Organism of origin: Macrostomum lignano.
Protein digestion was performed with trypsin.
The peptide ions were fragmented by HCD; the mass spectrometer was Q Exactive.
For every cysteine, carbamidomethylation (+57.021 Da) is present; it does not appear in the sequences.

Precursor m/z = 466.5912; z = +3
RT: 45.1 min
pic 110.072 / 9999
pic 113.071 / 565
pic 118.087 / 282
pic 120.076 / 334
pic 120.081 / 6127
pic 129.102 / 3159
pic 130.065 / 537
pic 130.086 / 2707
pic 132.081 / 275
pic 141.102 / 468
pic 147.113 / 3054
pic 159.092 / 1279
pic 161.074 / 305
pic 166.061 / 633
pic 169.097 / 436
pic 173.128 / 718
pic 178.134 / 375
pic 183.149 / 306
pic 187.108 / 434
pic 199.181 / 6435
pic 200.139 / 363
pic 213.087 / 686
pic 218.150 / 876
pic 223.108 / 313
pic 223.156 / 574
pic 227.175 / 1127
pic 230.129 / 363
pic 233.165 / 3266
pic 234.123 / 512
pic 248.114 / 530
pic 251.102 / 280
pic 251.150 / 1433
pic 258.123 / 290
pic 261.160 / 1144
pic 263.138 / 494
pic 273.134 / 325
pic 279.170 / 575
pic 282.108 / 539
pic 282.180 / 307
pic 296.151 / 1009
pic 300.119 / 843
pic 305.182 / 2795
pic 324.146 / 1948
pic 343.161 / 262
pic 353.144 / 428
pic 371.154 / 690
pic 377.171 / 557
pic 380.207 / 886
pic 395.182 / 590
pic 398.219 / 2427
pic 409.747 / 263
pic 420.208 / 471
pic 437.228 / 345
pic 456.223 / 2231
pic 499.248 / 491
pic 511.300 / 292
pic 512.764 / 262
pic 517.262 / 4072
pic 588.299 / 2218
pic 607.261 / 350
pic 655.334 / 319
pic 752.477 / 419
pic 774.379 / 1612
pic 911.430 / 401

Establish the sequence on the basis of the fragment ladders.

For the precursor at m/z 466.5912 in charge state 3+, the neutral mass is 1396.752 Da.

With water plus a proton (19.018) as the starting point, the y ladder from the C-terminus reads:
y1 147.113: +128.095 = K
y2 218.150: +71.037 = A
y3 305.182: +87.032 = S
y4 420.208: +115.026 = D
y5 517.262: +97.054 = P
y6 588.299: +71.037 = A
y7 774.379: +186.080 = W
y8 911.430: +137.051 = H
End of the y ladder to MH+: 486.33 = a stretch that the mass alone does not identify

Combined: [486.33 Da]HWAPDSAK. These steps give only the mass of each gap.

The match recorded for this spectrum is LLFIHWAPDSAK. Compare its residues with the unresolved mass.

Gap 486.33 -> LLFI (486.321)
The whole peptide comes to 1396.750 Da, against 1396.752 measured.

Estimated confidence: 99%
Matched peaks:
H immonium 110.072
a2 199.181
F immonium 120.081
y5 517.262
int LF-28 233.165
y1-18 129.102
y1 147.113
y3 305.182
y1-17 130.086
int FIH 398.219
y8^2+ 456.223
y6 588.299
int HW 324.146
y7 774.379
int IH 251.150
W immonium 159.092
int LF 261.160
b2 227.175
int HW-28 296.151
y2 218.150
int PDS 300.119
int APDS 371.154
int PD 213.087
int HWA 395.182
int IH-28 223.156
int PDS-18 282.108
y5-18 499.248
y4 420.208
int AP-28 141.102
int AP 169.097
y8 911.430
y2-18 200.139
int WA-28 230.129
int IHW 437.228
int LFIH 511.300
int WA 258.123
y9^2+ 512.764